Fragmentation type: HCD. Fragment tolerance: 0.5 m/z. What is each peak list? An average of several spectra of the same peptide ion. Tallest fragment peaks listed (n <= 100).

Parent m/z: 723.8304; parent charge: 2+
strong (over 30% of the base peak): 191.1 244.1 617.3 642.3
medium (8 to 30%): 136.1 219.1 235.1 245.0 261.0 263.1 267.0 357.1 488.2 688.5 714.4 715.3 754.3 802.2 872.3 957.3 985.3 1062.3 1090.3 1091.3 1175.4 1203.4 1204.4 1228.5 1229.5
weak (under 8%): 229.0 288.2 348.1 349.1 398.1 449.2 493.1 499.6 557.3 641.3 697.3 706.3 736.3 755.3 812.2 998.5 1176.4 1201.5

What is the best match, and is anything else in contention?
* AFDDDEHPYLPK	near certain

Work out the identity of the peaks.
244.1  y2
357.1  y3
617.3  y5
754.3  y6
998.5  y8
499.6  y8 2+
557.3  y9 2+
1228.5  y10
688.5  y11 2+
219.1  b2
449.2  b4
1090.3  b9
1203.4  b10
736.3  y6-H2O
812.2  b7-H2O
191.1  a2
802.2  a7
1062.3  a9
1175.4  a10
136.1  imm. Y
1091.3  b9 13C
1204.4  b10 13C
1229.5  y10 13C